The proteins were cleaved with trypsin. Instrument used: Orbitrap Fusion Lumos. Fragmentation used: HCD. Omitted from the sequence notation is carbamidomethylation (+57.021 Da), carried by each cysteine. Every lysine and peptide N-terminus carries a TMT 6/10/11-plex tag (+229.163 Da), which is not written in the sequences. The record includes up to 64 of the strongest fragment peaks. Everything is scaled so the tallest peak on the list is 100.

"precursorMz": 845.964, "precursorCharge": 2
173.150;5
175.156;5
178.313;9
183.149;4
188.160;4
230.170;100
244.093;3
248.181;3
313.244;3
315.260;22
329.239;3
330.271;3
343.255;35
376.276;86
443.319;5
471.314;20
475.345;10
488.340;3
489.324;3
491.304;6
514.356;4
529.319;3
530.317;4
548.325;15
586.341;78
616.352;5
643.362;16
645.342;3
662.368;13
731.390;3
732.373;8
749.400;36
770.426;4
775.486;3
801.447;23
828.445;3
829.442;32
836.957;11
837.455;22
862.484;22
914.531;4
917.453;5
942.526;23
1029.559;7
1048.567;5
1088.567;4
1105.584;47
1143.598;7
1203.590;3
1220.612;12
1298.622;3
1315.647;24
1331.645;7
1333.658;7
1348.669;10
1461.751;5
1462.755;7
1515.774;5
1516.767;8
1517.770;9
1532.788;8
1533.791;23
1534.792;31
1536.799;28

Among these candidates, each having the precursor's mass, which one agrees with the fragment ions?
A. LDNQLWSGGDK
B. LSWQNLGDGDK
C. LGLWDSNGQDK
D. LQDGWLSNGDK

It is D, LQDGWLSNGDK. Matched b and y ions per candidate: 7 for A, 7 for B, 5 for C and 19 for D.

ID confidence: 99%
Ion assignments: 376.276 = y1 | 491.304 = y2 | 548.325 = y3 | 662.368 = y4 | 749.400 = y5 | 862.484 = y6 | 1048.567 = y7 | 1105.584 = y8 | 1220.612 = y9 | 1348.669 = y10 | 343.255 = b1 | 471.314 = b2 | 586.341 = b3 | 643.362 = b4 | 829.442 = b5 | 942.526 = b6 | 1029.559 = b7 | 1143.598 = b8 | 1315.647 = b10 | 530.317 = y3-H2O | 645.342 = y4-NH3 | 731.390 = y5-H2O | 732.373 = y5-NH3 | 1088.567 = y8-NH3 | 1203.590 = y9-NH3 | 1331.645 = y10-NH3 | 1298.622 = b10-NH3 | 315.260 = a1 | 443.319 = a2 | 801.447 = a5 | 914.531 = a6 | 836.957 = p-H2O++ | 837.455 = p-NH3++ | 244.093 = internal QD | 230.170 = tag ion